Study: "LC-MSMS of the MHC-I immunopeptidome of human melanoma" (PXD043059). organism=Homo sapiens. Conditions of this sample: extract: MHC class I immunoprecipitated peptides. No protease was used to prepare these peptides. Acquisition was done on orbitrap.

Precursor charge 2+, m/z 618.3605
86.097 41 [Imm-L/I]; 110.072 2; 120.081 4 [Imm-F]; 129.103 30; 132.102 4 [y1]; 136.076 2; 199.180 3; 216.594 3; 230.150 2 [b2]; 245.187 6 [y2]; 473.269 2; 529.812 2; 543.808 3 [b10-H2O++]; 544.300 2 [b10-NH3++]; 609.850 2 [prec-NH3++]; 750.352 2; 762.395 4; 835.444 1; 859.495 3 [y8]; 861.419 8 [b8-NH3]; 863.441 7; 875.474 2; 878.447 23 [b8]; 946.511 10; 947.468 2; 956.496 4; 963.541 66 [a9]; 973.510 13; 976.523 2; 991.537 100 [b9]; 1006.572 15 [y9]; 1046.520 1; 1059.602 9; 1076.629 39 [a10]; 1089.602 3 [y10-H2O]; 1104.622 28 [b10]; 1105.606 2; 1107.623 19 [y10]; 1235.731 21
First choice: KTFGRSSNLIL
Match probability: 0.99
Runners-up: none in contention
Modified residues: none; Calculated monoisotopic mass: 1234.7034 Da; Error: +2.5 ppm; Intensity explained: 75%; Backbone bonds with an ion: 6 of 10; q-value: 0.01; Species: Homo sapiens; Residues the ladder does not order: G4-N8